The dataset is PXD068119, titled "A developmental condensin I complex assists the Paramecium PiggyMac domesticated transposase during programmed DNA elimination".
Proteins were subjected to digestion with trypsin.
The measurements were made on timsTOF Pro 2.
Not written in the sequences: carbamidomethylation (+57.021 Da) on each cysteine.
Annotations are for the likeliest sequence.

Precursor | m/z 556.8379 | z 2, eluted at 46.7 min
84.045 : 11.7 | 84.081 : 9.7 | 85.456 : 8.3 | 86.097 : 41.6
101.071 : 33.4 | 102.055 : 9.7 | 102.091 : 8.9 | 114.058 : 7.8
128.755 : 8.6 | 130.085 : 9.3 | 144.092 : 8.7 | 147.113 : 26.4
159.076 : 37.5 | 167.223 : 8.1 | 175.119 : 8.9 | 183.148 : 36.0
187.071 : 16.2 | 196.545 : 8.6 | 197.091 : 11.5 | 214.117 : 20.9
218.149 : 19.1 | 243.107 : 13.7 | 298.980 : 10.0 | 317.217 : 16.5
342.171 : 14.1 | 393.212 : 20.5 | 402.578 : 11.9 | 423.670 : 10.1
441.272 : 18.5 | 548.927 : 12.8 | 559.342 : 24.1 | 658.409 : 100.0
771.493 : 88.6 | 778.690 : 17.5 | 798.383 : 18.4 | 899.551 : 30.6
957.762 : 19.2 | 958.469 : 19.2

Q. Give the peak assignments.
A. 147.113 y1 +K, 218.149 y2 +A, 317.217 y3 +V, 559.342 y5 +EI, 658.409 y6 +V, 771.493 y7 +I, 899.551 y8 +Q, 214.117 b2 +VN, 342.171 b3 +Q, 130.085 y1-NH3, 441.272 y8-H2O²⁺, 197.091 b2-NH3, 243.107 internal-NQ, 84.045 imm E-H2O, 84.081 imm K-NH3, 86.097 imm L/I, 101.071 imm Q, 102.055 imm E

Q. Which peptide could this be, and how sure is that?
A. VNQIVEIVAK [99%]